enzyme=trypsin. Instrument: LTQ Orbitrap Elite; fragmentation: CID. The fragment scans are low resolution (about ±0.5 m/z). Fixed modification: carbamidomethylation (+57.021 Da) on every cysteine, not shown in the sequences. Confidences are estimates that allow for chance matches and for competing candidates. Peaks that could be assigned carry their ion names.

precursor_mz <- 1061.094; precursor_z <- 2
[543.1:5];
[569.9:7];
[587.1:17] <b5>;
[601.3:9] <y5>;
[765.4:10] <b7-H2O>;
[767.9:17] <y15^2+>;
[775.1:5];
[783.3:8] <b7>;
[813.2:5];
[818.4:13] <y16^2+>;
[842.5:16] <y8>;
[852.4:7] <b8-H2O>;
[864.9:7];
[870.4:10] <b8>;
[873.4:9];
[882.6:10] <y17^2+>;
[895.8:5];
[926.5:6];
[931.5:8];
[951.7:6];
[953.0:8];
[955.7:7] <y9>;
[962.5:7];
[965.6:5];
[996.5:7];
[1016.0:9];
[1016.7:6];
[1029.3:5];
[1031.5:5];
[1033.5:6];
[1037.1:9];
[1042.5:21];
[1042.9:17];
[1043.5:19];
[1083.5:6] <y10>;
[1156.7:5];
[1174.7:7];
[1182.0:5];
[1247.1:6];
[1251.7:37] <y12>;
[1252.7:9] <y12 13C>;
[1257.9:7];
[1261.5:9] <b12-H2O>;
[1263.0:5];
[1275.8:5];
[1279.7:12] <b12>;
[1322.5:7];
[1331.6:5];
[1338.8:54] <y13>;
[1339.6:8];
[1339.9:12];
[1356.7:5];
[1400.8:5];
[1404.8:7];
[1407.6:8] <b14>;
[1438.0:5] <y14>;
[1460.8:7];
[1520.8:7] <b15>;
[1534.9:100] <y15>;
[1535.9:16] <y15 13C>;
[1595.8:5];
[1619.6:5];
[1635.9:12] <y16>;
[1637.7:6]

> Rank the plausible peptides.
DIEQTPVSPAQLGAIIDLIK (confidence 99%)

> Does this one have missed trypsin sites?
Count: 0.